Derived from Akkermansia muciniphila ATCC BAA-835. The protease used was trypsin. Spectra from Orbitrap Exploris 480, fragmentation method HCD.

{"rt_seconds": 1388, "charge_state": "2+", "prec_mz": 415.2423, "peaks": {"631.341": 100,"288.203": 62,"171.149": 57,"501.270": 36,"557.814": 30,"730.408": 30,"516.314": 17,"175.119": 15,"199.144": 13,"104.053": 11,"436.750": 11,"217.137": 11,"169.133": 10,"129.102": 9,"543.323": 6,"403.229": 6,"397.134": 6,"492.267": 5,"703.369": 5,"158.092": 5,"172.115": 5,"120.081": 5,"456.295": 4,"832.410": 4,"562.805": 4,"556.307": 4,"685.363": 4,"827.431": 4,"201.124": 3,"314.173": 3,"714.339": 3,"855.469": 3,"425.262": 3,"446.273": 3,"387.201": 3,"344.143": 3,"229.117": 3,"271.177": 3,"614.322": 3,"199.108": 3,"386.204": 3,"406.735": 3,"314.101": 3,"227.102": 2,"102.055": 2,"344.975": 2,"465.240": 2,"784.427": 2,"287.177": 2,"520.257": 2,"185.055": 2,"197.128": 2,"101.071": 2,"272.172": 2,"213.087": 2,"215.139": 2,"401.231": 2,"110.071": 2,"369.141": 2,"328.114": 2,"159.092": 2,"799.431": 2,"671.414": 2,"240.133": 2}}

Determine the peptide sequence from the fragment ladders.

With a charge of 2+, the precursor at m/z 415.2423 amounts to 828.470 Da as a neutral molecule.

y series from the C-terminal end, starting value H2O + H+ (19.018):
y1 175.119: +156.101 = R
y2 288.203: +113.084 = L/I
y3 403.229: +115.026 = D
y4 516.314: +113.085 = L/I
y5 631.341: +115.027 = D
y6 730.408: +99.067 = V
Between the last y ion and the whole peptide (MH+): 99.07 = V

b ladder (N-terminus first), start = proton (1.007):
b2 199.144: +198.137 = possibly V + V
b3 314.173: +115.029 = D

The assignment is VVDIDLR, and calculation gives its mass as 828.471 Da. These steps cannot tell L from I.

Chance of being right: 99%
Labelled peaks: 175.119 [y1 +R] | 288.203 [y2 +L] | 403.229 [y3 +D] | 516.314 [y4 +I] | 631.341 [y5 +D] | 730.408 [y6 +V] | 199.144 [b2 +VV] | 314.173 [b3 +D] | 158.092 [y1-NH3] | 271.177 [y2-NH3] | 386.204 [y3-NH3] | 171.149 [a2] | 201.124 [internal DI-CO] | 229.117 [internal DI] | 344.143 [internal DID]